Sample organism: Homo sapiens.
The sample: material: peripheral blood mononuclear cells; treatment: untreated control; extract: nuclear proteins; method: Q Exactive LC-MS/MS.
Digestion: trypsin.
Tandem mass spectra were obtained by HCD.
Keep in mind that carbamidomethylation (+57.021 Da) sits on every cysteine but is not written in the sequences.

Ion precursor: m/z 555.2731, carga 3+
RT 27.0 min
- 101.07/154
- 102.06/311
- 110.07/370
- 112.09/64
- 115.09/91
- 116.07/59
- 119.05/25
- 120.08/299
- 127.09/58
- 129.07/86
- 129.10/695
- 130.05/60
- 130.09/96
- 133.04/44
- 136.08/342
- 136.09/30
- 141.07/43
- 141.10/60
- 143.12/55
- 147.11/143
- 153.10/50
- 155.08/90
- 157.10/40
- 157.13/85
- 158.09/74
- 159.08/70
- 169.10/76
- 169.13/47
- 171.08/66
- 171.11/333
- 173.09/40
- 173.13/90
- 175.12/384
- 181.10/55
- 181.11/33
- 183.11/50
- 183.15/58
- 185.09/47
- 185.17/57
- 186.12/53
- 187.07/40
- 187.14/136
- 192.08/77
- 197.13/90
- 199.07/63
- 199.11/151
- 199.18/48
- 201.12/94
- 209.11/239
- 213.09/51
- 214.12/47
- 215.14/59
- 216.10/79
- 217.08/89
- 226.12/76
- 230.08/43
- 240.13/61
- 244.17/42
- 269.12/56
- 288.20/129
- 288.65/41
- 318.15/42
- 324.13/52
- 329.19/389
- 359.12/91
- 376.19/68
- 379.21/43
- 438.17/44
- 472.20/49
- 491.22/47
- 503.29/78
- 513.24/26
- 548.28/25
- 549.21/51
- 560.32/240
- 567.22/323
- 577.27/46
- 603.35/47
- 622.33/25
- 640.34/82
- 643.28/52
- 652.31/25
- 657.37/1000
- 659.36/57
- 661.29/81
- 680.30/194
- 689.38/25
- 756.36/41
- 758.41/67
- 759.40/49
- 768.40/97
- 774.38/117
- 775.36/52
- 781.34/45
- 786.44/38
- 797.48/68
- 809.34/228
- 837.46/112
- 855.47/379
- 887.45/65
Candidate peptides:
1. AHN[+0.9840]NELEPTPGNTLR [80%]
2. AHNN[+0.9840]ELEPTPGNTLR [15%]
Too few site-determining ions to place the modification firmly.
Protein: DNA-directed RNA polymerase II subunit RPB1 (POLR2A, P24928) | Precursor neutral mass: 1662.797 Da
Annotated peaks (best match): [(175.12, "y1"), (288.20, "y2"), (503.29, "y4"), (560.32, "y5"), (657.37, "y6"), (329.19, "y6^2"), (758.41, "y7"), (855.47, "y8"), (209.11, "b2"), (324.13, "b3"), (438.17, "b4"), (567.22, "b5"), (680.30, "b6"), (809.34, "b7"), (158.09, "y1-NH3"), (186.12, "y3-H2O^2"), (640.34, "y6-NH3"), (837.46, "y8-H2O"), (549.21, "b5-H2O"), (181.11, "a2"), (652.31, "a6"), (127.09, "int. PG-CO"), (155.08, "int. PG"), (171.11, "int. PT-CO"), (181.10, "int. PT-H2O"), (187.14, "int. TL-CO"), (197.13, "int. TL-H2O"), (199.11, "int. PT"), (215.14, "int. TL"), (216.10, "int. NT"), (230.08, "int. N[+0.9840]N"), (269.12, "int. PGN"), (359.12, "int. N[+0.9840]NE"), (472.20, "int. N[+0.9840]NEL"), (102.06, "immonium E"), (110.07, "immonium H"), (112.09, "immonium R-NH3")]